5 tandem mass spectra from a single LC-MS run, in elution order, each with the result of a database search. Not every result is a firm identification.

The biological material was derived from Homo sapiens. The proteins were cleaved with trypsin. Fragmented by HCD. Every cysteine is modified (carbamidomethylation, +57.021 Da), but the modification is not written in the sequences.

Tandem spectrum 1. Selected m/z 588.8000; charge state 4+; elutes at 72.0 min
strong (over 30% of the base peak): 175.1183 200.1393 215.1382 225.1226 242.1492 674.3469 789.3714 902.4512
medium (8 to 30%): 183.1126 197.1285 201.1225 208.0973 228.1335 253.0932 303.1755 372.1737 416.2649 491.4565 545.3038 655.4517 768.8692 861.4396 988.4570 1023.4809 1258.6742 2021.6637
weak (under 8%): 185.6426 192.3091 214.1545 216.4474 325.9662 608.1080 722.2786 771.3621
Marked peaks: 175.1183 is y1, 303.1755 is y2, 416.2649 is y3, 545.3038 is y4, 674.3469 is y5, 789.3714 is y6, 902.4512 is y7, 242.1492 is b2, 771.3621 is y6-H2O, 225.1226 is b2-NH3, 214.1545 is a2, 200.1393 is int. NL-CO, 228.1335 is int. NL, 253.0932 is int. DH, 372.1737 is int. LEE
Putative peptide: LQLEETDHQKNLLDEELQR picked at isotope +1 [0.55] or LQLEETDHQKN(deam)LLDEELQR [0.25] or LQLEETDHQ(deam)KNLLDEELQR [0.10]

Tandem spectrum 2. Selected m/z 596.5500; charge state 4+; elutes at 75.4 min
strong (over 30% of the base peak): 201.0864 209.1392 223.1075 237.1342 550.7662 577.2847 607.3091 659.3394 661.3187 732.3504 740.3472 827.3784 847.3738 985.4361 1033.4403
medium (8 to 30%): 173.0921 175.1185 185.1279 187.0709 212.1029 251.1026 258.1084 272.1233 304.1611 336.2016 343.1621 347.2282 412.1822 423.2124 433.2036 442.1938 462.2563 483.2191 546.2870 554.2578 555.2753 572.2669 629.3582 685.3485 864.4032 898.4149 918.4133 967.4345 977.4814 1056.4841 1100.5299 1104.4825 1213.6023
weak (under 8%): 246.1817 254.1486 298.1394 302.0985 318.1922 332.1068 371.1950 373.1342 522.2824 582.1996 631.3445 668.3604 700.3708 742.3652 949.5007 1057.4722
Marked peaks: 246.1817 is y2, 347.2282 is y3, 462.2563 is y4, 577.2847 is y5, 740.3472 is y6, 827.3784 is y7, 898.4149 is y8, 985.4361 is y9, 1056.4841 is y10, 237.1342 is b2, 336.2016 is b3, 522.2824 is b4, 659.3394 is b5, 1100.5299 is b9, 550.7662 is b9++, 1213.6023 is b10, 607.3091 is b10++, 967.4345 is y9-H2O, 318.1922 is b3-H2O, 209.1392 is a2, 631.3445 is a5, 185.1279 is int. LA, 223.1075 is int. SY-CO, 251.1026 is int. SY, 258.1084 is int. QE, 332.1068 is int. DDT, 371.1950 is int. QEL, 423.2124 is int. VWH, 442.1938 is int. PSQE, 555.2753 is int. PSQEL, 668.3604 is int. PSQELL
Putative peptide: HVVWHPSQELLASASYDDTVK picked at isotope +1 [0.90]
Molecular formula: C107H160N28O34; Theoretical neutral mass: 2381.1652 Da; Residues whose order the peaks leave open: H1-V2, P6-E9, V20-K21

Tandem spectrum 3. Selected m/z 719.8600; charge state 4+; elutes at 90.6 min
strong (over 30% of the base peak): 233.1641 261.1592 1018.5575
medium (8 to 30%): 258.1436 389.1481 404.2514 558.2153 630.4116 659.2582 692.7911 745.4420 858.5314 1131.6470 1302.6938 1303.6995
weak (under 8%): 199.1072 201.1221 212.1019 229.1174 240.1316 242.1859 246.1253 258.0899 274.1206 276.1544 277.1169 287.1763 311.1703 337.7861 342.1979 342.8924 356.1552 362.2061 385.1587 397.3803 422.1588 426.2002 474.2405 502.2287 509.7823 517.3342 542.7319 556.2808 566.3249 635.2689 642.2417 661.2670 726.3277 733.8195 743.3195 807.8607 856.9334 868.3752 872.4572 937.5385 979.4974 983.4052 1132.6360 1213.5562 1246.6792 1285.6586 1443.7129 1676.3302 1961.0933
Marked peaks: 276.1544 is y2, 404.2514 is y3, 517.3342 is y4, 630.4116 is y5, 745.4420 is y6, 858.5314 is y7, 1018.5575 is y8, 509.7823 is y8++, 1131.6470 is y9, 566.3249 is y9++, 1302.6938 is y11, 261.1592 is b2, 362.2061 is b3, 258.1436 is y2-H2O, 233.1641 is a2, 199.1072 is int. TP, 201.1221 is int. LD-CO, 212.1019 is int. PN, 229.1174 is int. LD, 242.1859 is int. LK, 246.1253 is int. IC-CO, 258.0899 is int. PC, 274.1206 is int. IC, 311.1703 is int. PNV, 389.1481 is int. CLD, 426.2002 is int. PNVD, 502.2287 is int. ICLD, 558.2153 is int. PCYH, 1303.6995 is y11 13C
Putative peptide: FLTPCYHPNVDTQGNICLDILKEK picked at isotope +1 [0.45] or FLTPCYHPNVDTQGN(deam)ICLDILKEK [0.35]
A deamidated peptide is hard to tell from a heavier isotope of the unmodified one.

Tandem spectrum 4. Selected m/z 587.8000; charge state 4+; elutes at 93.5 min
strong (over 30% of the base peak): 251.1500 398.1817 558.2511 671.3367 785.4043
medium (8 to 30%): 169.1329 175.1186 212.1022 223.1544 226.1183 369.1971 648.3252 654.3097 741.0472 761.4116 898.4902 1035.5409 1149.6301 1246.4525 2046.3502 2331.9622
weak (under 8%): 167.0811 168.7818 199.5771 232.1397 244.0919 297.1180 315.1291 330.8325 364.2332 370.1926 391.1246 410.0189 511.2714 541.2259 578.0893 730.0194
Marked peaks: 175.1186 is y1, 232.1397 is y2, 369.1971 is y3, 785.4043 is y7, 898.4902 is y8, 1035.5409 is y9, 558.2511 is b5, 671.3367 is b6, 226.1183 is b2-H2O, 541.2259 is b5-NH3, 654.3097 is b6-NH3, 212.1022 is int. PN, 223.1544 is int. LH-CO, 244.0919 is int. EN, 251.1500 is int. LH, 297.1180 is int. ENA-H2O, 315.1291 is int. ENA, 364.2332 is int. LHL, 398.1817 is int. PNW, 648.3252 is int. PNWLH, 761.4116 is int. PNWLHL
Putative peptide: DKENALMPNWLHLPVGYHGR picked at isotope +1 [0.90]
Molecular formula: C106H159N31O28S; Theoretical neutral mass: 2346.1692 Da; Residues whose order the peaks leave open: D1-A5, M7-L11, P14-Y17

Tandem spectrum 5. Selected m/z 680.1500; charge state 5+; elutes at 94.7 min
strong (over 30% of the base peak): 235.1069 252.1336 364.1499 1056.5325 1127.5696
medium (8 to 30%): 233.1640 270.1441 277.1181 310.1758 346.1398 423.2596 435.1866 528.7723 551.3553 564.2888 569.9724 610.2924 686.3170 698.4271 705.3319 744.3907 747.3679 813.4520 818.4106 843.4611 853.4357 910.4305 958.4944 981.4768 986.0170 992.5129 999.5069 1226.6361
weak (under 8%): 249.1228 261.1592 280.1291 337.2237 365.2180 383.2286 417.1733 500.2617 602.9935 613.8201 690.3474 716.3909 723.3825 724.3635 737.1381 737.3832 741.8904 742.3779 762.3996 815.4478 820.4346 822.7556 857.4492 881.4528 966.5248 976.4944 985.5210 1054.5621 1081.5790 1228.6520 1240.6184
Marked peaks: 310.1758 is y2, 423.2596 is y3, 551.3553 is y4, 698.4271 is y5, 813.4520 is y6, 999.5069 is y8, 500.2617 is y8++, 1056.5325 is y9, 528.7723 is y9++, 1127.5696 is y10, 564.2888 is y10++, 1226.6361 is y11, 613.8201 is y11++, 985.5210 is y17++, 235.1069 is b2, 364.1499 is b3, 435.1866 is b4, 346.1398 is b3-H2O, 417.1733 is b4-H2O, 686.3170 is b7-H2O, 705.3319 is b14-NH3++, 233.1640 is int. FL-CO, 249.1228 is int. FE-CO, 252.1336 is int. PAT-H2O, 261.1592 is int. FL, 270.1441 is int. PAT, 277.1181 is int. FE, 383.2286 is int. PATI, 744.3907 is int. PEKEFL, 986.0170 is y17++ 13C
Putative peptide: SFEAPATINSASLHPEKEFLVAGGEDFKLYK picked at isotope +1 [0.90]
Molecular formula: C156H235N37O48; Theoretical neutral mass: 3394.7085 Da; Residues whose order the peaks leave open: S1-F2, P5-H14, P15-L20, G24-E25, Y30-K31